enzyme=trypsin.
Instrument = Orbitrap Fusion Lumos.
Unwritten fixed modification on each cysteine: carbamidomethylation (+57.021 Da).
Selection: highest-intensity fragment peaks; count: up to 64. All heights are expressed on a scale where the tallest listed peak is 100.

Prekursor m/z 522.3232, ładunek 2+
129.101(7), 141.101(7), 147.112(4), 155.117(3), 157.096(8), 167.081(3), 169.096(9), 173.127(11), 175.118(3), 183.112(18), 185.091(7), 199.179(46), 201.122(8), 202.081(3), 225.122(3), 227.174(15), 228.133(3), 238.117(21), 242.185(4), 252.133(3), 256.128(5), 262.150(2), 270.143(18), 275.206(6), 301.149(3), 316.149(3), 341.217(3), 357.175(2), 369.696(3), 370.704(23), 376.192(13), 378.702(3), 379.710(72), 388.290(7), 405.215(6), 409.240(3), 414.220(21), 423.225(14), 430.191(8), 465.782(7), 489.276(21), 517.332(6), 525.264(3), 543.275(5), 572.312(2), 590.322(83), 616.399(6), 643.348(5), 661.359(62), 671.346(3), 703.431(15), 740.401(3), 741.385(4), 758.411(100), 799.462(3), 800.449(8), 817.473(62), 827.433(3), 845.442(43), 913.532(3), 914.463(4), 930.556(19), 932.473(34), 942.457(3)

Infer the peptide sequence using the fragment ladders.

Precursor: m/z 522.3232; charge: 2+; neutral mass: 1042.632 Da.

Start at 19.018 (water plus a proton) and follow the y series from the C-terminus:
y1 147.112: +128.094 = K
y2 275.206: +128.094 = K
y3 388.290: +113.084 = L/I
y4 517.332: +129.042 = E
y5 616.399: +99.067 = V
y6 703.431: +87.032 = S
y7 817.473: +114.042 = N
y8 930.556: +113.083 = L/I
Beyond the last y ion, up to the whole peptide (MH+): 113.08 = L/I

Beginning at a proton (1.007), read the b ions from the N-terminus:
b2 227.174: +226.167 = a gap consistent with L/I + L/I
b3 341.217: +114.043 = N

Calculated mass 1042.639 Da; matched peptide ILNSVELKK. These steps cannot tell L from I.

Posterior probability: 0.99
Interpreted peaks: y1-18 (129.101) | y1 (147.112) | a2 (199.179) | b2 (227.174) | y2 (275.206) | int(NSV) (301.149) | int(SVE) (316.149) | b3 (341.217) | y3 (388.290) | y7^2 (409.240) | int(NSVE) (430.191) | y8^2 (465.782) | y4 (517.332) | y5 (616.399) | y6 (703.431) | y7-18 (799.462) | y7-17 (800.449) | y7 (817.473) | y8-17 (913.532) | y8 (930.556)
Apparently also in the isolation window: LSSPATLNSR, charge 2, m/z 523.28; its peaks: y1 (175.118) | b2 (201.122) | y2 (262.150) | y3 (376.192) | y4 (489.276) | y5 (590.322) | y6 (661.359) | y7 (758.411) | y8 (845.442) | y9 (932.473)